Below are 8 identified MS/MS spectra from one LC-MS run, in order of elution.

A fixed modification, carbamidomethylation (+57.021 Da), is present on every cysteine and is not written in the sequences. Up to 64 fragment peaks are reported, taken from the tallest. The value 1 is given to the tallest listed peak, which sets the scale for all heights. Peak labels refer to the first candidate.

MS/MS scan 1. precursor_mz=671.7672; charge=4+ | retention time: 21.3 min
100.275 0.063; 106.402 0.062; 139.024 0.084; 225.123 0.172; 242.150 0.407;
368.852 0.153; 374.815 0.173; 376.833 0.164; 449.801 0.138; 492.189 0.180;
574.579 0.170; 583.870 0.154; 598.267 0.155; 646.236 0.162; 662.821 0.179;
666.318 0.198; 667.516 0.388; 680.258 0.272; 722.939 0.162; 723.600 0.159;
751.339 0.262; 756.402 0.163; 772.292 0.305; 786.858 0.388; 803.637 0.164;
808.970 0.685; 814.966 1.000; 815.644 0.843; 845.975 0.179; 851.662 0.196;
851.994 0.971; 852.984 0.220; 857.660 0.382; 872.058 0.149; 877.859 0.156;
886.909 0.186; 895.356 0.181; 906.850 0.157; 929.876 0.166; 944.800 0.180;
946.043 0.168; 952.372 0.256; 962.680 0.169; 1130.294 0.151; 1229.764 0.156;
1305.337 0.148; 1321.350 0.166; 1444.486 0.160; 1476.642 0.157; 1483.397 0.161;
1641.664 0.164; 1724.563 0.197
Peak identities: 225.123 (b2-NH3), 242.150 (b2), 667.516 (prec-NH3 4+), 680.258 (y5), 722.939 (y17 3+), 814.966 (y19 3+), 857.660 (y20 3+), 895.356 (y7), 929.876 (b15-H2O 2+), 952.372 (y8)
Best hit: IQEFCEQHYHCAEGSQEECDK
Conf.: strong, 90%
Could also be: none
Monoisotopic mass: 2683.0374 Da; Measured neutral mass: 2683.040 Da; Stretches of unproven order: E3-F4, C5-E13, S15-Q16, E17-K21

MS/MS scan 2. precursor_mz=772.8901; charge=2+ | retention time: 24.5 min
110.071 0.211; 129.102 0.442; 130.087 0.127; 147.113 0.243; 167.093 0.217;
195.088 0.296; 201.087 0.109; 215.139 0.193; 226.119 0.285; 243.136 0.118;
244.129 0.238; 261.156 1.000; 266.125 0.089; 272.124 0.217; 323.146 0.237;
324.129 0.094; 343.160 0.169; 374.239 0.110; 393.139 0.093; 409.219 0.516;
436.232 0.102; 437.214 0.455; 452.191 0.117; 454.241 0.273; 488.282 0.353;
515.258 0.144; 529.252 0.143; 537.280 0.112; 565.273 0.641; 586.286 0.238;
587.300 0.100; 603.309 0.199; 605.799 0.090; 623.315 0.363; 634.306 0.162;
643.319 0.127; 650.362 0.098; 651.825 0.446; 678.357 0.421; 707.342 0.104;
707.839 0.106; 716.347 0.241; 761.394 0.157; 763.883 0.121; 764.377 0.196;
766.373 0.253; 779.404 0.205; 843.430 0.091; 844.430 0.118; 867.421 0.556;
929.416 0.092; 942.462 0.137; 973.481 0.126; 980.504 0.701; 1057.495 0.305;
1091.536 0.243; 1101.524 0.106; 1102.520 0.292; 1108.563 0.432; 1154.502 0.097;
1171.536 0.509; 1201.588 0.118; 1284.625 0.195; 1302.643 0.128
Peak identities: 110.071 (H immonium), 129.102 (y1-H2O), 130.087 (y1-NH3), 147.113 (y1), 167.093 (int GH-CO), 195.088 (int GH), 215.139 (a2), 243.136 (b2), 244.129 (y2-NH3), 261.156 (y2), 266.125 (int HQ), 323.146 (int GHQ), 324.129 (int EGH), 343.160 (int DNI), 374.239 (y3), 393.139 (int YDN), 409.219 (a4), 436.232 (int GHQL), 437.214 (b4), 452.191 (int EGHQ), 488.282 (y4), 529.252 (b9 2+), 537.280 (a5), 565.273 (b5), 586.286 (y5-NH3), 603.309 (y5), 623.315 (y10 2+), 634.306 (b11-NH3 2+), 643.319 (y11-NH3 2+), 650.362 (a6), 651.825 (y11 2+), 678.357 (b6), 707.342 (y12-H2O 2+), 707.839 (y12-NH3 2+), 716.347 (y12 2+), 761.394 (b7-H2O), 763.883 (prec-H2O 2+), 764.377 (prec-NH3 2+), 766.373 (y6), 779.404 (b7), 867.421 (y7), 942.462 (b8), 980.504 (y8), 1057.495 (b9), 1091.536 (y9-NH3), 1108.563 (y9), 1154.502 (b10-NH3), 1171.536 (b10), 1284.625 (b11), 1302.643 (y11)
Best hit: IEGHQLTYDNINK
Conf.: very strong, 99%
Could also be: none
Monoisotopic mass: 1543.7631 Da; Measured neutral mass: 1543.766 Da; Stretches of unproven order: none

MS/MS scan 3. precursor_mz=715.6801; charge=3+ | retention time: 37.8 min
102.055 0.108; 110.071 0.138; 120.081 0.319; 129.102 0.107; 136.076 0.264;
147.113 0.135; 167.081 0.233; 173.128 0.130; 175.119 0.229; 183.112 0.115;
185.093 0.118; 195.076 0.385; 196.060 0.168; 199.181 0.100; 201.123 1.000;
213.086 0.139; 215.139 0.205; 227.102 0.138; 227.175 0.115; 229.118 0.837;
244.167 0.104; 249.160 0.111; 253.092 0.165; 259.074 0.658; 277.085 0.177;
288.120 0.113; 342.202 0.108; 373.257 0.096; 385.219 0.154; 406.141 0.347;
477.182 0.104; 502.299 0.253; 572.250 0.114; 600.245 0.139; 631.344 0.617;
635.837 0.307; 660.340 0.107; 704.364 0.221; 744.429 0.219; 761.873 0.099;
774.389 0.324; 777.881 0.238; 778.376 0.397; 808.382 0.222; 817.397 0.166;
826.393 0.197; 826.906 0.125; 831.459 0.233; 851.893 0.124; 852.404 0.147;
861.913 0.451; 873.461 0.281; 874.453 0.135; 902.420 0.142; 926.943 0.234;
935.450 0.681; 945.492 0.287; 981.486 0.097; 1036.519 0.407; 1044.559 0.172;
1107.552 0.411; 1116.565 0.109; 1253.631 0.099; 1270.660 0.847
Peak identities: 110.071 (H immonium), 120.081 (F immonium), 129.102 (y1-H2O), 136.076 (Y immonium), 147.113 (y1), 201.123 (a2), 229.118 (b2), 342.202 (b3), 385.219 (y3), 660.340 (y5), 774.389 (y6), 808.382 (y14 2+), 851.893 (y15 2+), 873.461 (y7), 902.420 (y16 2+), 1036.519 (y8), 1107.552 (y9)
Best hit: DLITSGSSNYAYVNFQHTK
Conf.: very strong, 99%
Could also be: none
Monoisotopic mass: 2144.0174 Da; Measured neutral mass: 2144.018 Da; Stretches of unproven order: D1-L2, G6-Y10, F15-Q16, H17-T18

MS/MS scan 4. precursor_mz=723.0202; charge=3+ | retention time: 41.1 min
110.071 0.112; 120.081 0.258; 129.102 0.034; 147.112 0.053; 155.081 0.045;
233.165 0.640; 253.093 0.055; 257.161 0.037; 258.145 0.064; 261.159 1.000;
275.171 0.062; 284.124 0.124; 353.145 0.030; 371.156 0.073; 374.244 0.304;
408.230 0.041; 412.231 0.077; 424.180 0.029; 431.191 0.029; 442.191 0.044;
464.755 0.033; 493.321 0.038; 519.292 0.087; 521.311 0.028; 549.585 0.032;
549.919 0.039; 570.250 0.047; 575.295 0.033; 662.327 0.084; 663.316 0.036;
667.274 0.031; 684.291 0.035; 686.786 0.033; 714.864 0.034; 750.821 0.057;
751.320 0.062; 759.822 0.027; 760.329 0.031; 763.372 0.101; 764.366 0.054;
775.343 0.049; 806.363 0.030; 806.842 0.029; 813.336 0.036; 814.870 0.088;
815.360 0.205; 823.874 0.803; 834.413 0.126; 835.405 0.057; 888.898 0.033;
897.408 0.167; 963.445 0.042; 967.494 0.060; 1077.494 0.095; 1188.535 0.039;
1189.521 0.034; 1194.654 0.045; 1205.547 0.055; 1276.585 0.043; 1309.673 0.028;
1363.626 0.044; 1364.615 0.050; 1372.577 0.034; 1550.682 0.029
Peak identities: 110.071 (H immonium), 120.081 (F immonium), 129.102 (y1-H2O), 147.112 (y1), 155.081 (int PG), 233.165 (a2), 257.161 (y2-H2O), 258.145 (y2-NH3), 261.159 (b2), 275.171 (y2), 284.124 (int PGE), 371.156 (int PGES), 374.244 (b3), 408.230 (int FLF), 412.231 (y3), 431.191 (int FPGE), 442.191 (int PGESA), 521.311 (b4), 570.250 (int PGESAQ), 575.295 (y4), 662.327 (y5), 763.372 (y6), 775.343 (y14 2+), 814.870 (y15-H2O 2+), 815.360 (y15-NH3 2+), 823.874 (y15 2+), 834.413 (y7), 888.898 (y16-NH3 2+), 897.408 (y16 2+), 963.445 (y8), 1077.494 (y9), 1188.535 (y10-NH3), 1205.547 (y10), 1276.585 (y11), 1363.626 (y12)
Best hit: LFLFPGESAQNEATSYHQK
Conf.: very strong, 99%
Could also be: none
Monoisotopic mass: 2166.0382 Da; Measured neutral mass: 2166.039 Da; Stretches of unproven order: L1-F2, G6-E7

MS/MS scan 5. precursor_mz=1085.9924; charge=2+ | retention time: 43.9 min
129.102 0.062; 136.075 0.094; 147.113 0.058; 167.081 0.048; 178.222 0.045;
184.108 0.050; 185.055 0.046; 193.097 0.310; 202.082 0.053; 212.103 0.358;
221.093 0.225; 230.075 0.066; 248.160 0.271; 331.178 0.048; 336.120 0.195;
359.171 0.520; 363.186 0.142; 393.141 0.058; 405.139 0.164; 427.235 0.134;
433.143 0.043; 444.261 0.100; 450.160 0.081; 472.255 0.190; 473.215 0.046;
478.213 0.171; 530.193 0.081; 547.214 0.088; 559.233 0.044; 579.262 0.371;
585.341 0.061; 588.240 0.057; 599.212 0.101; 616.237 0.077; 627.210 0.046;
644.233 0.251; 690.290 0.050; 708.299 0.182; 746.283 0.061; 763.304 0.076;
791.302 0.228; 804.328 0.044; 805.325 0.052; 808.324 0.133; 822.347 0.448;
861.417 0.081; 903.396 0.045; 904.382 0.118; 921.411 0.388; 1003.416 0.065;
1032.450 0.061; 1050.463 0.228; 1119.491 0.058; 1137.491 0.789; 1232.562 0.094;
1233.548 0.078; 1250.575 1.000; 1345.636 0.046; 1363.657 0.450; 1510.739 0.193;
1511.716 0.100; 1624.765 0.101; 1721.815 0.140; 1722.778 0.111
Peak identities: 129.102 (y1-H2O), 136.075 (Y immonium), 147.113 (y1), 184.108 (int NP-CO), 193.097 (a2), 202.082 (int DN-CO), 212.103 (int NP), 221.093 (b2), 230.075 (int DN), 248.160 (y2), 336.120 (b3), 359.171 (int PNF), 363.186 (y3), 393.141 (int YDN), 450.160 (b4), 472.255 (int PNFI), 473.215 (int NPNF), 478.213 (y4), 530.193 (b5-NH3), 547.214 (b5), 579.262 (y5), 585.341 (int PNFIL), 644.233 (b6-NH3), 690.290 (y6-H2O), 708.299 (y6), 791.302 (b7-NH3), 804.328 (y7-H2O), 805.325 (y7-NH3), 808.324 (b7), 822.347 (y7), 861.417 (y15 2+), 903.396 (b8-H2O), 904.382 (b8-NH3), 921.411 (b8), 1032.450 (y9-H2O), 1050.463 (y9), 1119.491 (y10-H2O), 1137.491 (y10), 1232.562 (b11-H2O), 1233.548 (b11-NH3), 1250.575 (b11), 1345.636 (y12-H2O), 1363.657 (y12), 1510.739 (y13), 1624.765 (y14), 1721.815 (y15)
Best hit: GYDNPNFILSEVNETDDTK
Conf.: very strong, 99%
Could also be: none
Monoisotopic mass: 2169.9702 Da; Measured neutral mass: 2169.970 Da; Stretches of unproven order: G1-Y2

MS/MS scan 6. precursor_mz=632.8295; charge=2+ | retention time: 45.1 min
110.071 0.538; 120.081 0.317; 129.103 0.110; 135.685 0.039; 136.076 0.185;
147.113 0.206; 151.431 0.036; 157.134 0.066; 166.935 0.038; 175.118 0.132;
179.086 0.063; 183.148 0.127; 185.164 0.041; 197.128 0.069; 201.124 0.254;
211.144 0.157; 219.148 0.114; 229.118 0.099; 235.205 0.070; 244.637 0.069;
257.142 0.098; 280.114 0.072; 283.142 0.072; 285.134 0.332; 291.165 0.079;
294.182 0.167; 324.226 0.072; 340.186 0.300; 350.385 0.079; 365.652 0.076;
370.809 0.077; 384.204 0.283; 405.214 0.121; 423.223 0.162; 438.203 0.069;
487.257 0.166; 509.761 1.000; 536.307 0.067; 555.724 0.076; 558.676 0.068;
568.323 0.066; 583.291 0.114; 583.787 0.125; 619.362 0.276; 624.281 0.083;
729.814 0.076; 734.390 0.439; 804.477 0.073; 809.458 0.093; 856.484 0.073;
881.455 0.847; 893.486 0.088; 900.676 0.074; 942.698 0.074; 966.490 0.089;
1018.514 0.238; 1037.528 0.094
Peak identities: 110.071 (H immonium), 120.081 (F immonium), 175.118 (y1), 219.148 (a2), 257.142 (int FH-CO), 285.134 (int FH), 384.204 (b3), 509.761 (y8 2+), 583.291 (y9 2+), 583.787 (y9 2+ isotope), 619.362 (y5), 734.390 (y6), 881.455 (y7), 1018.514 (y8)
Best hit: VFHFDSMLLR
Conf.: very strong, 99%
Could also be: none
Monoisotopic mass: 1263.6434 Da; Measured neutral mass: 1263.644 Da; Stretches of unproven order: S6-L9

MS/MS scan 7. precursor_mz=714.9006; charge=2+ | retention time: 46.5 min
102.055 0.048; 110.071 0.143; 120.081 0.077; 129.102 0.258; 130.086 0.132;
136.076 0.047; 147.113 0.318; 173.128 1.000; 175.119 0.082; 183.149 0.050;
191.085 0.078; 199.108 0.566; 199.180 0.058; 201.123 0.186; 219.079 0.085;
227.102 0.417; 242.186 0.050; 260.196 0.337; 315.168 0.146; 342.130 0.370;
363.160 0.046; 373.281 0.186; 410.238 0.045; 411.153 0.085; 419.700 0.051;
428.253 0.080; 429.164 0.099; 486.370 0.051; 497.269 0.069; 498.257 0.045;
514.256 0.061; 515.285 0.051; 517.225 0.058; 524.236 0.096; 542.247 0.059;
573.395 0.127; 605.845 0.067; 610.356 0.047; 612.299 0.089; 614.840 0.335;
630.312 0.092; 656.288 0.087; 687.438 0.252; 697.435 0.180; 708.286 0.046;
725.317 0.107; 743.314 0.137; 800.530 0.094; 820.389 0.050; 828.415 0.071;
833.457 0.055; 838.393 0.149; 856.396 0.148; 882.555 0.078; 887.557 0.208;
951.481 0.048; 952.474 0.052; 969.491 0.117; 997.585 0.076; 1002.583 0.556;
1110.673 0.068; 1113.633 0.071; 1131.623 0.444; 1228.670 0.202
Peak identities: 102.055 (E immonium), 129.102 (y1-H2O), 130.086 (y1-NH3), 147.113 (y1), 173.128 (a2), 199.108 (int PE-CO), 201.123 (b2), 227.102 (int PE), 242.186 (y2-H2O), 260.196 (y2), 315.168 (int SLN), 342.130 (int PED), 373.281 (y3), 428.253 (int LNSL), 429.164 (int PEDS), 486.370 (y4), 524.236 (b5-H2O), 542.247 (b5), 573.395 (y5), 605.845 (y11-H2O 2+), 614.840 (y11 2+), 656.288 (int PEDSLN), 687.438 (y6), 800.530 (y7), 838.393 (b8-H2O), 856.396 (b8), 887.557 (y8), 1002.583 (y9), 1131.623 (y10), 1228.670 (y11)
Best hit: SLPEDSLNSLIIK
Conf.: very strong, 99%
Could also be: none
Monoisotopic mass: 1427.7872 Da; Measured neutral mass: 1427.787 Da; Stretches of unproven order: S1-L2

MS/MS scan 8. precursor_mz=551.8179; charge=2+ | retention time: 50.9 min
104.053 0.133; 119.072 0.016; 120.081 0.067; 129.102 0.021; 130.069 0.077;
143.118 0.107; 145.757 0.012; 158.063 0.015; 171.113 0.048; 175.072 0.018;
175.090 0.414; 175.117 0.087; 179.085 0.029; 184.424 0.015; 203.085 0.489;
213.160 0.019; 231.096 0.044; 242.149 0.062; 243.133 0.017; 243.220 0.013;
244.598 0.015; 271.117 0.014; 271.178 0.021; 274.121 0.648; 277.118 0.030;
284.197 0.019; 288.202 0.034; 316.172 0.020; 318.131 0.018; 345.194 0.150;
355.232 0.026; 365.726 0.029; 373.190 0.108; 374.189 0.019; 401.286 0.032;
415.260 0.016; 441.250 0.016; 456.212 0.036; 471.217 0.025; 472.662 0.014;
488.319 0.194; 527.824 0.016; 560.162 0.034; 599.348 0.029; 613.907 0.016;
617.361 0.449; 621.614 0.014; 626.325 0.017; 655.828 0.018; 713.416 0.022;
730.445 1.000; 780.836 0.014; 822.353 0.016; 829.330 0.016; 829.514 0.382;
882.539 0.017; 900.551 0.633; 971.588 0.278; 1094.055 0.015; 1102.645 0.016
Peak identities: 104.053 (M immonium), 143.118 (int AV-CO), 171.113 (int AV), 175.090 (a2), 175.117 (y1), 203.085 (b2), 213.160 (int VL), 242.149 (int AAV), 243.133 (int LE), 271.178 (y2-NH3), 274.121 (b3), 284.197 (int AVL), 288.202 (y2), 345.194 (a4), 355.232 (int AAVL), 365.726 (y6 2+), 373.190 (b4), 401.286 (y3), 415.260 (y7 2+), 488.319 (y4), 599.348 (y5-H2O), 617.361 (y5), 713.416 (y6-NH3), 730.445 (y6), 829.514 (y7), 882.539 (y8-H2O), 900.551 (y8), 971.588 (y9)
Best hit: MAAVLESLLR
Conf.: very strong, 99%
Could also be: none
Monoisotopic mass: 1101.6216 Da; Measured neutral mass: 1101.621 Da; Stretches of unproven order: none

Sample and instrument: The fragments were produced by HCD. Origin: chemical peptide synthesis.